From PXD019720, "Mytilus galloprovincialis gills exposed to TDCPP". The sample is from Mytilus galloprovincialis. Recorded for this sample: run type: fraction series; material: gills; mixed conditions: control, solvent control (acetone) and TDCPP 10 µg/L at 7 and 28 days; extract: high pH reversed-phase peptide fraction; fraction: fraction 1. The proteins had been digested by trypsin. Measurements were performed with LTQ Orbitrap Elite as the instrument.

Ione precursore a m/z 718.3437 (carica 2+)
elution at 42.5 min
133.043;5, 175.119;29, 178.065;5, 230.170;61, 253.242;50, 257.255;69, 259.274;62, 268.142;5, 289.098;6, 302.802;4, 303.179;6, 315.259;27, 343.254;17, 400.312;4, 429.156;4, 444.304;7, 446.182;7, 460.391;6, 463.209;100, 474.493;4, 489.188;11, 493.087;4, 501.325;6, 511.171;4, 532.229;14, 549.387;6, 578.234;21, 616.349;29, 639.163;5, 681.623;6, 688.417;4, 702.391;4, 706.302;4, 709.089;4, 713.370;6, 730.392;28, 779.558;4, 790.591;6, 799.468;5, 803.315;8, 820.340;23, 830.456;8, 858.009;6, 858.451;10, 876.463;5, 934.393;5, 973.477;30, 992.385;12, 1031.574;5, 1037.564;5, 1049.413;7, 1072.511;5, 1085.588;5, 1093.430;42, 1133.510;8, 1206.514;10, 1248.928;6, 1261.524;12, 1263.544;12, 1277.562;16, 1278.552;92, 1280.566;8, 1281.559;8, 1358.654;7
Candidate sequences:
#1 [+229.1629]-ITGDNQN[+0.9840]C[+57.0215]QR, 99%
Chemical formula: C53[13C]4H95N18[15N]O22S | Matched intensity: 50% | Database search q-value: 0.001 | Order not shown by the fragments: none
Matched peaks:
  175.119 y1
  303.179 y2
  463.209 y3
  578.234 y4
  706.302 y5
  820.340 y6
  992.385 y8
  1093.430 y9
  343.254 b1
  444.304 b2
  501.325 b3
  616.349 b4
  730.392 b5
  858.451 b6
  973.477 b7
  1133.510 b8
  446.182 y3-NH3
  803.315 y6-NH3
  713.370 b5-NH3
  315.259 a1
  830.456 a6
  289.098 int C[+57.0215]Q
  133.043 immonium C(cam)
  230.170 cleaved tag